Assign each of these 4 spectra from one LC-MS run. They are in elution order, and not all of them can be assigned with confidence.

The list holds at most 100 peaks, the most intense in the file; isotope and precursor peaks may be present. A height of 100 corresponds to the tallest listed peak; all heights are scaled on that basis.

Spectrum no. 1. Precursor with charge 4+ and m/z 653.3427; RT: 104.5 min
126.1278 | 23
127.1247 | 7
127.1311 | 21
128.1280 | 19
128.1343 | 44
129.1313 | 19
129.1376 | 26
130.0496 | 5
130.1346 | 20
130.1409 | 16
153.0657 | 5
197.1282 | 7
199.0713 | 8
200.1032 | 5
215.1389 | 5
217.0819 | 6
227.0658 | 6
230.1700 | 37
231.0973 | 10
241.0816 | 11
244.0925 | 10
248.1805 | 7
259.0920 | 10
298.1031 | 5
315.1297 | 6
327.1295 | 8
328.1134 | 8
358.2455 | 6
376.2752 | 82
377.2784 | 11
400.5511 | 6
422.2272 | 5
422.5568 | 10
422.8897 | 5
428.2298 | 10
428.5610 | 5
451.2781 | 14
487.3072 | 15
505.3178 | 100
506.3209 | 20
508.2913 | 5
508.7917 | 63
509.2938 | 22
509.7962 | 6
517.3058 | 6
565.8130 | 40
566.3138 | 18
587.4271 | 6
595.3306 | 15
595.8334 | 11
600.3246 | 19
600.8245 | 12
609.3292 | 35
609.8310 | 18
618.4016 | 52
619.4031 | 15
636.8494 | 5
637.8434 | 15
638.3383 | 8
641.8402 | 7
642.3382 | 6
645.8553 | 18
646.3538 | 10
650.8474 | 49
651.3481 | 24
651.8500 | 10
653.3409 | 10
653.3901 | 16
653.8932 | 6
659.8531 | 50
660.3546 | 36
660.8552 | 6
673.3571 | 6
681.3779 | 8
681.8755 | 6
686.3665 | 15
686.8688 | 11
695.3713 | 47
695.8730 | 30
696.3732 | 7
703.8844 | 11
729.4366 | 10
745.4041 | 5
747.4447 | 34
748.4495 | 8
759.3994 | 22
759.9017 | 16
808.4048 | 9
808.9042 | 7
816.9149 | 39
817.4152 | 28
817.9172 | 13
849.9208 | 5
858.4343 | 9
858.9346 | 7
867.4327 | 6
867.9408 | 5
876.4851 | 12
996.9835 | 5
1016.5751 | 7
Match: [TMT6plex]-K[TMT6plex]QGEDNSTAQDTEELEK[TMT6plex] picked at isotope +1, almost certain, 99%
Peak assignments: y1 (376.2752), y2 (505.3178), y3 (618.4016), y4 (747.4447), y5 (876.4851), b1 (587.4271), b2++ (358.2455), b4++ (451.2781), b5 (1016.5751), b5++ (508.7917), b6++ (565.8130), b7++ (609.3292), b8++ (659.8531), b9++ (695.3713), b10++ (759.3994), b11++ (816.9149), b12++ (867.4327), y2-H2O (487.3072), y4-H2O (729.4366), b7-H2O++ (600.3246), b8-H2O++ (650.8474), b9-H2O++ (686.3665), b11-NH3++ (808.4048), b12-H2O++ (858.4343), int DT-H2O (199.0713), int AQ (200.1032), int DT (217.0819), int TE (231.0973), int EE-H2O (241.0816), int QD (244.0925), int EE (259.0920), int QGE (315.1297), tag ion (230.1700), reporter ion (126.1278), reporter ion (127.1247), reporter ion (127.1311), reporter ion (128.1280), reporter ion (128.1343), reporter ion (129.1313), reporter ion (129.1376), reporter ion (130.1346), reporter ion (130.1409), y1 iso1 (377.2784), y2 iso1 (506.3209), b5++ iso1 (509.2938), b5++ iso2 (509.7962), b6++ iso1 (566.3138), b7-H2O++ iso1 (600.8245), b7++ iso1 (609.8310), y3 iso1 (619.4031), b8-H2O++ iso1 (651.3481), b8-H2O++ iso2 (651.8500), b8++ iso1 (660.3546), b8++ iso2 (660.8552), b9-H2O++ iso1 (686.8688), b9++ iso1 (695.8730), b9++ iso2 (696.3732), y4 iso1 (748.4495), b10++ iso1 (759.9017), b11-NH3++ iso1 (808.9042), b11++ iso1 (817.4152), b11++ iso2 (817.9172), b12-H2O++ iso1 (858.9346), b12++ iso1 (867.9408)

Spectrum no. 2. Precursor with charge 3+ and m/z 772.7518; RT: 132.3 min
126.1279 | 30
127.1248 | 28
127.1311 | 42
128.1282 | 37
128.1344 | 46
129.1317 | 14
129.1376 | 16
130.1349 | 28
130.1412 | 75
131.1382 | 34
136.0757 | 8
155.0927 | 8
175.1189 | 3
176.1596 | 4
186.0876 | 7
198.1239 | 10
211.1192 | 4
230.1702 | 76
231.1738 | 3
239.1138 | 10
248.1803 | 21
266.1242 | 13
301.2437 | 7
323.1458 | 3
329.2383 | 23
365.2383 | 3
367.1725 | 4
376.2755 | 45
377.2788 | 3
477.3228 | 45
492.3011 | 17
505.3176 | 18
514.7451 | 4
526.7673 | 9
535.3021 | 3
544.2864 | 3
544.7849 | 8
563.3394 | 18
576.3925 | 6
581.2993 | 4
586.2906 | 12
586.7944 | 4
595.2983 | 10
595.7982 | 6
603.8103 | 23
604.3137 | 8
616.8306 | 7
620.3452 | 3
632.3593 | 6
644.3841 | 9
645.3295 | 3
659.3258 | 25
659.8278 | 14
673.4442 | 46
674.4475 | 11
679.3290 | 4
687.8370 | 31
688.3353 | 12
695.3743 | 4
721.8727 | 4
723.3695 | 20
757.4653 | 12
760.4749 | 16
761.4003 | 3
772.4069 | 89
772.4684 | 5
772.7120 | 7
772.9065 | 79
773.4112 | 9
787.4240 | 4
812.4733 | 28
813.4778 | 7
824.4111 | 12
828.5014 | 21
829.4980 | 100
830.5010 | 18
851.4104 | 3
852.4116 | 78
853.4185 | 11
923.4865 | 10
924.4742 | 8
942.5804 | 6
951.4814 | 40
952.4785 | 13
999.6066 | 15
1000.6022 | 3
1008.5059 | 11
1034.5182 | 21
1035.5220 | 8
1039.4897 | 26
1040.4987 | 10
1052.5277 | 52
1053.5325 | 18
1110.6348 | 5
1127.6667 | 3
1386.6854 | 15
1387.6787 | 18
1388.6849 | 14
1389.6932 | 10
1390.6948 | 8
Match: [TMT6plex]-VYAC[Carbamidomethyl]EVTHQGLS[Dehydrated]SPVTK[TMT6plex], highly likely, 90%
Peak assignments: y1 (376.2755), y2 (477.3228), y3 (576.3925), y4 (673.4442), y5 (760.4749), y6 (829.4980), y7 (942.5804), y8 (999.6066), y9 (1127.6667), b1 (329.2383), b2 (492.3011), b3 (563.3394), b4 (723.3695), b5 (852.4116), b6 (951.4814), b7 (1052.5277), b8++ (595.2983), b9++ (659.3258), b10++ (687.8370), y6-NH3 (812.4733), y9-NH3 (1110.6348), b7-H2O (1034.5182), b8-H2O++ (586.2906), b10-NH3++ (679.3290), a1 (301.2437), a4 (695.3743), a5 (824.4111), a6 (923.4865), int QG (186.0876), int TH-CO (211.1192), int TH (239.1138), int HQ (266.1242), int HQG (323.1458), int THQ (367.1725), immonium Y (136.0757), tag ion (230.1702), reporter ion (126.1279), reporter ion (127.1248), reporter ion (127.1311), reporter ion (128.1282), reporter ion (128.1344), reporter ion (129.1317), reporter ion (129.1376), reporter ion (130.1349), reporter ion (130.1412), reporter ion (131.1382), tag ion iso1 (231.1738), y1 iso1 (377.2788), b8-H2O++ iso1 (586.7944), b8++ iso1 (595.7982), b9++ iso1 (659.8278), y4 iso1 (674.4475), b10++ iso1 (688.3353), y6-NH3 iso1 (813.4778), y6 iso1 (830.5010), b5 iso1 (853.4185), b6 iso1 (952.4785), y8 iso1 (1000.6022), b7-H2O iso1 (1035.5220), b7 iso1 (1053.5325)

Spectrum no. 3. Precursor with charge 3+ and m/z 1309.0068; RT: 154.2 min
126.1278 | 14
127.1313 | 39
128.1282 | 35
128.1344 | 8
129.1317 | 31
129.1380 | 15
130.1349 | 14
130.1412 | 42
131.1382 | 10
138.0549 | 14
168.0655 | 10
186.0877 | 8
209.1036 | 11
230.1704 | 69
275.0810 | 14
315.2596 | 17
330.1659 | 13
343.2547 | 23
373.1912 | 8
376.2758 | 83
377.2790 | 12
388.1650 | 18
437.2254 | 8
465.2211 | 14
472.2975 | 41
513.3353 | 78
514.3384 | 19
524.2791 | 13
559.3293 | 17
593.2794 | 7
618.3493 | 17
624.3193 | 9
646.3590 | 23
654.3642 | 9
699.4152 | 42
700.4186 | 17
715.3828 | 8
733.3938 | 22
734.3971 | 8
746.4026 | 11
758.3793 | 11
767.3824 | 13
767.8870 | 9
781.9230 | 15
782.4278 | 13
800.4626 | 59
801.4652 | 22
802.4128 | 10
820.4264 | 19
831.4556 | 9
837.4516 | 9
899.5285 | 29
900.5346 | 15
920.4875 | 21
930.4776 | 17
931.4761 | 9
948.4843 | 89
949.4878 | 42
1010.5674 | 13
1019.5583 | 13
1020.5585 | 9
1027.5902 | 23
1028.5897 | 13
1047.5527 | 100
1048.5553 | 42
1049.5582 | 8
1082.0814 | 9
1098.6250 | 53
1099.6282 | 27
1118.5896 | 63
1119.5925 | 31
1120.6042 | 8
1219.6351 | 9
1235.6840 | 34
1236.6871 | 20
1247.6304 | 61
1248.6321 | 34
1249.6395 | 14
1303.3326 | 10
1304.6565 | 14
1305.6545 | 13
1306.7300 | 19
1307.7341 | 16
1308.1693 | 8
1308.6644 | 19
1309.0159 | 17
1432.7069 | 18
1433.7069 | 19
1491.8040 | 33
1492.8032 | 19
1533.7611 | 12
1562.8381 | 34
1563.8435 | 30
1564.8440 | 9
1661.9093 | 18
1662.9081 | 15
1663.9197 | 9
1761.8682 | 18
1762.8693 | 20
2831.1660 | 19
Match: [TMT6plex]-IESSSSQVAEGQTLDLN[Deamidated]C[Carbamidomethyl]LVAGQAHAQVTWHK[TMT6plex] picked at isotope +1, more likely than not, 75% / [TMT6plex]-IESSSSQVAEGQTLDLNC[Carbamidomethyl]LVAGQAHAQVTWHK[TMT6plex] picked at isotope +2, less likely, 15%
The 1 Da shift has two readings: isotope or deamidation.
Peak assignments, taking the likeliest candidate: y1 (376.2758), y2 (513.3353), y3 (699.4152), y4 (800.4626), y5 (899.5285), y6 (1027.5902), y7 (1098.6250), y8 (1235.6840), y8++ (618.3493), y9 (1306.7300), y11 (1491.8040), y11++ (746.4026), y12 (1562.8381), y12++ (781.9230), y13 (1661.9093), y13++ (831.4556), y17++ (1082.0814), b1 (343.2547), b2 (472.2975), b3 (559.3293), b4 (646.3590), b5 (733.3938), b6 (820.4264), b7 (948.4843), b8 (1047.5527), b9 (1118.5896), b10 (1247.6304), b11 (1304.6565), b12 (1432.7069), b13 (1533.7611), b15 (1761.8682), y6-NH3 (1010.5674), b5-H2O (715.3828), b6-H2O (802.4128), b7-H2O (930.4776), a1 (315.2596), a7 (920.4875), a8 (1019.5583), a10 (1219.6351), precursor+++ (1308.6644), int GQ (186.0877), int AH (209.1036), int TLD (330.1659), int C[Carbamidomethyl]LV (373.1912), tag ion (230.1704), reporter ion (126.1278), reporter ion (127.1313), reporter ion (128.1282), reporter ion (128.1344), reporter ion (129.1317), reporter ion (129.1380), reporter ion (130.1349), reporter ion (130.1412), reporter ion (131.1382), y1 iso1 (377.2790), y2 iso1 (514.3384), y3 iso1 (700.4186), b5 iso1 (734.3971), y12++ iso1 (782.4278), y4 iso1 (801.4652), y5 iso1 (900.5346), b7-H2O iso1 (931.4761), b7 iso1 (949.4878), a8 iso1 (1020.5585), y6 iso1 (1028.5897), b8 iso1 (1048.5553), b8 iso2 (1049.5582), y7 iso1 (1099.6282), b9 iso1 (1119.5925), b9 iso2 (1120.6042), y8 iso1 (1236.6871), b10 iso1 (1248.6321), b10 iso2 (1249.6395), b11 iso1 (1305.6545), y9 iso1 (1307.7341), b12 iso1 (1433.7069), y11 iso1 (1492.8032), y12 iso1 (1563.8435), y12 iso2 (1564.8440), y13 iso1 (1662.9081), y13 iso2 (1663.9197), b15 iso1 (1762.8693)

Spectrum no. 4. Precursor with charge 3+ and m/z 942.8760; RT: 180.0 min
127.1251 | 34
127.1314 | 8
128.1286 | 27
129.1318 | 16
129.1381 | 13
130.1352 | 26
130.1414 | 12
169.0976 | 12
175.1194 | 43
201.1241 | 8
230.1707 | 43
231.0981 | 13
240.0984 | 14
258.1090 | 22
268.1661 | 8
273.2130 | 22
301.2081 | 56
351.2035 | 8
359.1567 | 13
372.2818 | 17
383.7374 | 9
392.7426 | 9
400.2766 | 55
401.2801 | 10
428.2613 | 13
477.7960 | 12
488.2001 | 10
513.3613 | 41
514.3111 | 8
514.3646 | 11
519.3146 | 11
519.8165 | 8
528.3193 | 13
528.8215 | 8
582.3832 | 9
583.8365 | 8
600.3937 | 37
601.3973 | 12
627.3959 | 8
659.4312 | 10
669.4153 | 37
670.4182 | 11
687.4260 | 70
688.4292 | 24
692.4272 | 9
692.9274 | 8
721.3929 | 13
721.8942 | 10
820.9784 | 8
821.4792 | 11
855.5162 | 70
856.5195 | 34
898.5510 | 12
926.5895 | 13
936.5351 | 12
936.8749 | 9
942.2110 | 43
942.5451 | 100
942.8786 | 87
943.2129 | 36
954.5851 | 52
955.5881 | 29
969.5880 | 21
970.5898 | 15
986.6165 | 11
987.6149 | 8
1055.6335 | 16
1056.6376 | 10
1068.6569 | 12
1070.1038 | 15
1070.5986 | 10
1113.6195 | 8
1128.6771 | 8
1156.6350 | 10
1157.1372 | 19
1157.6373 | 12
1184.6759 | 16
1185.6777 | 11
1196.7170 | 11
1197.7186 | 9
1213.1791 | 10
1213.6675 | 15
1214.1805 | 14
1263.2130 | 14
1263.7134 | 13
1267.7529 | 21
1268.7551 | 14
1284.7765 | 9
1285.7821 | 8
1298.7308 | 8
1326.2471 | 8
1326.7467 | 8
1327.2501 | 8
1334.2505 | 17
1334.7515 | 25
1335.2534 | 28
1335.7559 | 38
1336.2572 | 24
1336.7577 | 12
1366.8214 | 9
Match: [TMT6plex]-AVLSSPAVTEQEVAQVASAILSLRR picked at isotope +2, almost certain, 99%
Peak assignments: y1 (175.1194), y9 (986.6165), y12 (1284.7765), y13++ (692.4272), y15++ (820.9784), y22++ (1156.6350), y23++ (1213.1791), b1 (301.2081), b2 (400.2766), b3 (513.3613), b4 (600.3937), b5 (687.4260), b7 (855.5162), b8 (954.5851), b9 (1055.6335), b10 (1184.6759), y4-NH3 (514.3111), y5-NH3 (627.3959), y8-NH3 (898.5510), y9-NH3 (969.5880), y10-NH3 (1068.6569), y11-NH3 (1196.7170), y12-NH3 (1267.7529), y13-NH3 (1366.8214), b4-H2O (582.3832), b5-H2O (669.4153), a1 (273.2130), a2 (372.2818), a5 (659.4312), a8 (926.5895), precursor-NH3+++ (936.5351), precursor+++ (942.2110), int PA (169.0976), int LS (201.1241), int TE (231.0981), int EQ-H2O (240.0984), int EQ (258.1090), int PAV (268.1661), int TEQ (359.1567), int TEQE (488.2001), tag ion (230.1707), reporter ion (127.1251), reporter ion (127.1314), reporter ion (128.1286), reporter ion (129.1318), reporter ion (129.1381), reporter ion (130.1352), reporter ion (130.1414), b2 iso1 (401.2801), b3 iso1 (514.3646), b4 iso1 (601.3973), b5-H2O iso1 (670.4182), b5 iso1 (688.4292), y13++ iso1 (692.9274), y15++ iso1 (821.4792), b7 iso1 (856.5195), precursor-NH3+++ iso1 (936.8749), precursor+++ iso1 (942.5451), precursor+++ iso2 (942.8786), precursor+++ iso3 (943.2129), b8 iso1 (955.5881), y9-NH3 iso1 (970.5898), y9 iso1 (987.6149), b9 iso1 (1056.6376), y22++ iso1 (1157.1372), y22++ iso2 (1157.6373), b10 iso1 (1185.6777), y11-NH3 iso1 (1197.7186), y12-NH3 iso1 (1268.7551), y12 iso1 (1285.7821)

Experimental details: organism=Homo sapiens. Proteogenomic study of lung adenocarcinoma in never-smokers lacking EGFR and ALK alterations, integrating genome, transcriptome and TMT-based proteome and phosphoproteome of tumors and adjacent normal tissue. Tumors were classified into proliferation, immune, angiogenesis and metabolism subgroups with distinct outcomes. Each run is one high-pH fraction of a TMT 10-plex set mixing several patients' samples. The sample: material: lung tissue; clinical group: never-smoker lung adenocarcinoma without EGFR or ALK alteration; extract: tryptic peptides, high-pH reversed-phase fraction, global proteome; fraction: 19. Digestion protease: trypsin. How were the spectra acquired? On Q Exactive, using HCD.